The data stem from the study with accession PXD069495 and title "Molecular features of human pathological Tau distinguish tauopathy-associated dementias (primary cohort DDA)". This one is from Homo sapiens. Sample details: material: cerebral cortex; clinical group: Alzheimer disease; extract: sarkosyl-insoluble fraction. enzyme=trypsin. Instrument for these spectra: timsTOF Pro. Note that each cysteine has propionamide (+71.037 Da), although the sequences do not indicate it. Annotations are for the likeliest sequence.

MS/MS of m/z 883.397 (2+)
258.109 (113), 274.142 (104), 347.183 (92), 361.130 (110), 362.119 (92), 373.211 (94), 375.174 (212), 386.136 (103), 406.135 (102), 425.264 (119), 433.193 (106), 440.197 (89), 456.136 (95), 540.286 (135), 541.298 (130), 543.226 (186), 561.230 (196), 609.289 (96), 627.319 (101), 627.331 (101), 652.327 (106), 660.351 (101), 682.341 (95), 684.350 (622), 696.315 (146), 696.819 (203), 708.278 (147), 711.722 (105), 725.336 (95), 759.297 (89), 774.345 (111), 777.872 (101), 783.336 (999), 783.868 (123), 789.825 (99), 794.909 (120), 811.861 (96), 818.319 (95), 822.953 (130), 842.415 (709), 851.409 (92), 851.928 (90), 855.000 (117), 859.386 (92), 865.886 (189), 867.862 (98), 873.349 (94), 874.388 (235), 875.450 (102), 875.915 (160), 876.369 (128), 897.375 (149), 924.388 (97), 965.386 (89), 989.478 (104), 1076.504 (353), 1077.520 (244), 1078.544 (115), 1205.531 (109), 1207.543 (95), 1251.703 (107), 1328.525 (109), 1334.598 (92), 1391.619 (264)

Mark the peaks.
* 425.26 = y3
* 540.29 = y4
* 627.32 = y5
* 684.35 = y6
* 842.42 = y8
* 989.48 = y9
* 1076.50 = y10
* 1205.53 = y11
* 1334.60 = y12
* 1391.62 = y13
* 696.32 = y13(2+)
* 783.34 = y14(2+)
* 375.17 = b3
* 561.23 = b5
* 924.39 = b8
* 774.35 = y14-H2O(2+)
* 543.23 = b5-H2O
* 759.30 = b7-H2O
* 874.39 = parent-H2O(2+)
* 696.82 = y13(2+) M+1

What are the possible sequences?
SLCGEESFGTGSDHIR, probability 0.99

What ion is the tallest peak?
Identity of m/z 783.336: y14(2+) - the last 14 residues (CGEESFGTGSDHIR), charge 2+.

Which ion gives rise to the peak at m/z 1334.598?
Peak m/z 1334.598 -> y12: the last 12 residues (EESFGTGSDHIR), charge 1+.